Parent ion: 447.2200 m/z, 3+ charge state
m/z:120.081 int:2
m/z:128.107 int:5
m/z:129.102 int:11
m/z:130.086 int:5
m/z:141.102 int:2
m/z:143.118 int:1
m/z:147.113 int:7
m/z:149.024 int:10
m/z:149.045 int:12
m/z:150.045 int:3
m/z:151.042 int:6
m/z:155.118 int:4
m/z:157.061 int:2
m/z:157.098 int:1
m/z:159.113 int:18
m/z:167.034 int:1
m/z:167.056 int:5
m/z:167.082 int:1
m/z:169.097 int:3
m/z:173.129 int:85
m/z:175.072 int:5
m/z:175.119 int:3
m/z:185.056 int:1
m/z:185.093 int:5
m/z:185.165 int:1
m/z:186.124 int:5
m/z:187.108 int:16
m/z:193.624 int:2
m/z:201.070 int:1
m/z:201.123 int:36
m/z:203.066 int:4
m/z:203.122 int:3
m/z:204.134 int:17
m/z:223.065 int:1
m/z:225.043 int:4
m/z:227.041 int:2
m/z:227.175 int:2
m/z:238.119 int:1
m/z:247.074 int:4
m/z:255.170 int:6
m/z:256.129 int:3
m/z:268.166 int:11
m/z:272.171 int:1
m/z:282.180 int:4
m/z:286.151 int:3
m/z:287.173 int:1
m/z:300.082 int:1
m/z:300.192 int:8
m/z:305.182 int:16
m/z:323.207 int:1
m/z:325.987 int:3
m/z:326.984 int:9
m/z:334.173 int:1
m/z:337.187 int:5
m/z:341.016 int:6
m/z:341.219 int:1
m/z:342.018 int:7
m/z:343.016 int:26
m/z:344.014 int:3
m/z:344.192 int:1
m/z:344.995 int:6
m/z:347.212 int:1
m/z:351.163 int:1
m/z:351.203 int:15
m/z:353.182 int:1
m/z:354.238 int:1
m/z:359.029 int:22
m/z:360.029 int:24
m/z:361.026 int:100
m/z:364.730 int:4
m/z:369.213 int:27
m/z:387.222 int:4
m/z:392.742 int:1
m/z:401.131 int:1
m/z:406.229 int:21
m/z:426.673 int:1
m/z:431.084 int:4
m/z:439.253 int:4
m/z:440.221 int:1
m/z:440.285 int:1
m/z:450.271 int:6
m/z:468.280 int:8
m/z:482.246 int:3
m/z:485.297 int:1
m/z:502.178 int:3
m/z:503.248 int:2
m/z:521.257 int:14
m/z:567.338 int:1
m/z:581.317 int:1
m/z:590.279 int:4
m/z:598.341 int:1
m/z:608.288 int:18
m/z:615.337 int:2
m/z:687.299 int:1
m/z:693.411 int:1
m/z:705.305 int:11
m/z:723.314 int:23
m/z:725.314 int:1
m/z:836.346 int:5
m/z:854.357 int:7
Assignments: y1 (147.113), y2 (204.134), y3 (305.182), y4 (406.229), y5 (521.257), y6 (608.288), y7 (723.314), y8 (854.357), b2 (201.123), b3 (300.192), b4 (387.222), y1-H2O (129.102), y1-NH3 (130.086), y2-H2O (186.124), y2-NH3 (187.108), y3-H2O (287.173), y5-H2O (503.248), y6-H2O (590.279), y7-H2O (705.305), y8-H2O (836.346), b3-H2O (282.180), b4-H2O (369.213), b5-H2O (468.280), a2 (173.129), int DS-CO (175.072), int DS-H2O (185.056), int DS (203.066), int MD (247.074)
Best candidate: SIVSVMDSDTTGK (0.99)
PTMs: none
Elemental formula: C54H94N14O23S
Error: +3.3 ppm
Protein: Calpain small subunit 2 (CAPNS2, Q96L46)
Residues: 126-138
Observed mass: 1338.638 Da
Residues the ladder does not order: S1-I2

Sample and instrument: Sample organism: Homo sapiens. Digestion of the proteins employed trypsin. Fragmentation | HCD.